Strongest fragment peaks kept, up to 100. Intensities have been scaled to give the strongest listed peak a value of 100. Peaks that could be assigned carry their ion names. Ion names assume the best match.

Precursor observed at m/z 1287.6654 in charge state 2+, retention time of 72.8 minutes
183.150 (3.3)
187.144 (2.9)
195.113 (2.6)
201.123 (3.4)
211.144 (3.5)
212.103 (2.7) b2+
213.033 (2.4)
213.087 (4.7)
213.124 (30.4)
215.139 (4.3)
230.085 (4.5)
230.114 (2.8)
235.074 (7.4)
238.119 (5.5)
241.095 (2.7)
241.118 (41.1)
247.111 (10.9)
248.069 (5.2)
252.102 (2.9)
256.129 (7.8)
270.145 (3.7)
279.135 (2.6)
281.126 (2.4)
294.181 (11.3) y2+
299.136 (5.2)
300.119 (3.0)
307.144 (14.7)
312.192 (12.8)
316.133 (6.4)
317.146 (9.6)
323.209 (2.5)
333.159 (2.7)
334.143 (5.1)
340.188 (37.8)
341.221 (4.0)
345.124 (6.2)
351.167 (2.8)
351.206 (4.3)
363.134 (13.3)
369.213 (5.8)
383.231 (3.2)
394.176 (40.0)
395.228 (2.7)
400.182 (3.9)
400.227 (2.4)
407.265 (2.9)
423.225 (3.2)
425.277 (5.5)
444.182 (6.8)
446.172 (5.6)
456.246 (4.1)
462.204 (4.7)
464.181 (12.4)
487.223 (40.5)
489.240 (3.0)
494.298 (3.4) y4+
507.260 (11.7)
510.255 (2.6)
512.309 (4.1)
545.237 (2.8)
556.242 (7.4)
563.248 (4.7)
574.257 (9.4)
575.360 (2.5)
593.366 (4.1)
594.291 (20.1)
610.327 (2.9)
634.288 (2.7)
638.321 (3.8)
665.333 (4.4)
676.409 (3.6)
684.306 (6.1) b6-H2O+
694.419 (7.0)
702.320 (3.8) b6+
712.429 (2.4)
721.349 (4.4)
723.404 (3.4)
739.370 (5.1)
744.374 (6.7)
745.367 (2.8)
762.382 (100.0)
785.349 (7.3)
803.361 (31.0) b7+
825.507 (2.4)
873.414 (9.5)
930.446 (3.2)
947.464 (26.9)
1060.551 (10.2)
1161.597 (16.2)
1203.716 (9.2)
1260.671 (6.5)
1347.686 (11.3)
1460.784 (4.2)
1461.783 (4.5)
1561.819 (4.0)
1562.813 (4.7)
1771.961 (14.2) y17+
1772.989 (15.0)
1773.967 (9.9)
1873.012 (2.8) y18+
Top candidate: [Delta:H(2)C(2)]-QGFQNTTIEQIASQAGVSPPTVFK (30%)

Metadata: Protease: trypsin. Which instrument and fragmentation? Q Exactive and HCD.